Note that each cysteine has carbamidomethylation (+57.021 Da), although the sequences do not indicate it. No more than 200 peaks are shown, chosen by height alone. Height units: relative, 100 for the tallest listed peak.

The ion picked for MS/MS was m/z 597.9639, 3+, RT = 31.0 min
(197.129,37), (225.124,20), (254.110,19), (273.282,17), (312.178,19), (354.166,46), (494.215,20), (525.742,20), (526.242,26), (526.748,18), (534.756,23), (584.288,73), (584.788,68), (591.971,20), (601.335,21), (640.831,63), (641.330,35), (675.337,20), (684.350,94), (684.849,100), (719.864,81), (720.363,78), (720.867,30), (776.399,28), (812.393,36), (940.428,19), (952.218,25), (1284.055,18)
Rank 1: [Gln->pyro-Glu]-QLEASLVQQHYAEHR
Certainty: 99%
Modified residues: cyclisation to pyroglutamate on the N-terminus | Calculated mass: 1790.8700 Da | Error: -0.1 ppm | Explained intensity: 88% | Bonds covered: 9 of 14 | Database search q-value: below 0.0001 | Measured neutral mass: 1790.870 Da | Residues whose order the peaks leave open: Q1-L2, H10-E13, H14-R15
Fragment ions:
- a2+, 197.129
- b2+, 225.124
- y2+, 312.178
- b3+, 354.166
- b5-H2O+, 494.215
- y8-H2O++, 525.742
- y8-NH3++, 526.242
- y8-NH3++ M+1, 526.748
- y8++, 534.756
- y9++, 584.288
- y9++ M+1, 584.788
- p-H2O+++, 591.971
- y10++, 640.831
- y10++ M+1, 641.330
- y11-H2O++, 675.337
- y11++, 684.350
- y11++ M+1, 684.849
- y12++, 719.864
- y12++ M+1, 720.363
- y12++ M+2, 720.867
- y6+, 812.393
- y7+, 940.428

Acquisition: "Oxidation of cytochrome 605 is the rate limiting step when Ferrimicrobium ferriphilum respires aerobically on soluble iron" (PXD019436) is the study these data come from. Sample organism: Ferrimicrobium acidiphilum DSM 19497. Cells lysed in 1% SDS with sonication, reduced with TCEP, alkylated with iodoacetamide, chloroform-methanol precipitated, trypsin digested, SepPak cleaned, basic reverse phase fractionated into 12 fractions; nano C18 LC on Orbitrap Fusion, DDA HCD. Recorded for this sample: strain: DSM 19497; material: cells. The proteins underwent trypsin digestion. Instrument used: Orbitrap Fusion. Fragmentation used: HCD.